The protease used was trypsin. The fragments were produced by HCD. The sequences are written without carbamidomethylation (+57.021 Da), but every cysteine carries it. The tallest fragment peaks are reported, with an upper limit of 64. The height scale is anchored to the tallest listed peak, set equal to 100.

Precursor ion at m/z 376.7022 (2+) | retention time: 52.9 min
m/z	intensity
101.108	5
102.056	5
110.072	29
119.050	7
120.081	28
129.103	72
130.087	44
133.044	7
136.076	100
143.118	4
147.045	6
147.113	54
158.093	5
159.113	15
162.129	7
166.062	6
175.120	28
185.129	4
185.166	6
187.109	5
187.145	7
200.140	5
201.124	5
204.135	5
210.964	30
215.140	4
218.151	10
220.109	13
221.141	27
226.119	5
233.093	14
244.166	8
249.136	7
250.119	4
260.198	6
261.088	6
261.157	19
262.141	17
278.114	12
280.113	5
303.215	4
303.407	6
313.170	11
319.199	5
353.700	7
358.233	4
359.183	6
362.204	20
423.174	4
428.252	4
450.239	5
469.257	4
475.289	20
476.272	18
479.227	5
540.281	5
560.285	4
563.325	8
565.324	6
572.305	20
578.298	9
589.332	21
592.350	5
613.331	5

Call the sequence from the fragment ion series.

Neutral precursor mass: 751.390 Da, from m/z 376.7022 at charge 2+.

For the y series, read from the C-terminus and start from water plus a proton (19.018):
y1 147.113: +128.095 = K
y2 204.135: +57.022 = G
y3 261.157: +57.022 = G
y4 362.204: +101.047 = T
y5 475.289: +113.085 = L/I
y6 589.332: +114.043 = N
How far from the last y ion to MH+? 163.07 = Y

Sequence matched: YNLTGGK (theoretical mass 751.386 Da). Note that the steps do not separate L from I.

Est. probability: 0.99
Annotation:
- immonium K, 101.108
- y1-H2O, 129.103
- y1-NH3, 130.087
- immonium Y, 136.076
- y1, 147.113
- y2-NH3, 187.109
- y2, 204.135
- a2, 250.119
- b2-NH3, 261.088
- y3, 261.157
- b2, 278.114
- y4, 362.204
- y5, 475.289
- y6-NH3, 572.305
- y6, 589.332